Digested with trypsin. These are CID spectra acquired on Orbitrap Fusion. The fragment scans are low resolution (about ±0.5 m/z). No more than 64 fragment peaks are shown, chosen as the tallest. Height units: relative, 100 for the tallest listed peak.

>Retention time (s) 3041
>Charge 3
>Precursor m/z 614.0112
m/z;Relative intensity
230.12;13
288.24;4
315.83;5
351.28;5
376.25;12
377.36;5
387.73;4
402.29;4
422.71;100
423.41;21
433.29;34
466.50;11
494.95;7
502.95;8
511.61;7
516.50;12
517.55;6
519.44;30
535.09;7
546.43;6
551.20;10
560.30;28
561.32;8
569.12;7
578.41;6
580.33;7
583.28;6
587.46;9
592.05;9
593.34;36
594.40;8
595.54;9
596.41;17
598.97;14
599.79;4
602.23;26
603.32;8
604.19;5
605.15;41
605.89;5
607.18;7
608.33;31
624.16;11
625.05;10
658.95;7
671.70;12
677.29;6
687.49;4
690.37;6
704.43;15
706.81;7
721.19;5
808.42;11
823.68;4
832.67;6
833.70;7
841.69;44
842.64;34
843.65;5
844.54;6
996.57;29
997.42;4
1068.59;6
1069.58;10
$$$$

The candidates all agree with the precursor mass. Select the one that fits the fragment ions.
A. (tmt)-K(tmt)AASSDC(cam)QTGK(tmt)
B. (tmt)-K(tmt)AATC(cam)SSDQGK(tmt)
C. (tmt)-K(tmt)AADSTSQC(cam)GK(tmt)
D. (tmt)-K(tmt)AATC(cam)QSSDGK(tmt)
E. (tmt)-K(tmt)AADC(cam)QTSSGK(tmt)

(tmt)-K(tmt)AADSTSQC(cam)GK(tmt), option C. Matched b and y ion counts: 6 for A, 8 for B, 16 for C, 8 for D and 11 for E.

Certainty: high, 99%
Peak assignments: 376.25 = y1 | 422.71 = b4++ | 433.29 = y2 | 466.50 = b5++ | 560.30 = b7++ | 587.46 = b1 | 592.05 = y9++ | 593.34 = y3 | 594.40 = y3 iso1 | 608.33 = precursor-H2O+++ | 624.16 = b8++ | 704.43 = b9++ or y4-NH3 | 808.42 = y5 | 844.54 = b4 | 996.57 = y7 | 997.42 = y7 iso1